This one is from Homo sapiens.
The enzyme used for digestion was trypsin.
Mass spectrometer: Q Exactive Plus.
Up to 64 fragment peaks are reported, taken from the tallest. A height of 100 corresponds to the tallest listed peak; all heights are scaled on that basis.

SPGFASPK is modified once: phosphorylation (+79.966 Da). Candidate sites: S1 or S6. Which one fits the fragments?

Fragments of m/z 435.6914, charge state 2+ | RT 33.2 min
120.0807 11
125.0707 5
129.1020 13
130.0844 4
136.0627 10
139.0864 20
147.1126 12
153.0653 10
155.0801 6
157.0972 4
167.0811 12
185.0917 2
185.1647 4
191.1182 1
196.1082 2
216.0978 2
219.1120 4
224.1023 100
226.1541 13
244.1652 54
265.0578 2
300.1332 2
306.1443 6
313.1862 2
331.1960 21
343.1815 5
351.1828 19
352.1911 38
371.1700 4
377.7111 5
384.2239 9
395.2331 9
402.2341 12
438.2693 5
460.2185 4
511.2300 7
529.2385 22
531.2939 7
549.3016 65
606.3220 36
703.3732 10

Ion(s) y7(2+) at 352.1911, y5 at 549.3016 and y6 at 606.3220: match for S1, no match for S6. The location is S1: S[+79.9663]PGFASPK.

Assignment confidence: near certain
Fragment assignments: 224.1023 [b3-98], 549.3016 [y5], 244.1652 [y2], 352.1911 [y7(2+)], 606.3220 [y6], 529.2385 [b6-98], 331.1960 [y3], 129.1020 [y1-18], 226.1541 [y2-18], 167.0811 [b2-98], 402.2341 [y4], 147.1126 [y1], 120.0807 [F immonium], 703.3732 [y7], 384.2239 [y4-18], 531.2939 [y5-18], 155.0801 [PG internal], 306.1443 [FAS internal], 460.2185 [PGFAS internal], 219.1120 [FA internal], 371.1700 [b4-98], 130.0844 [y1-17], 157.0972 [SP-28 internal], 313.1862 [y3-18], 265.0578 [b2], 185.0917 [SP internal], 191.1182 [FA-28 internal]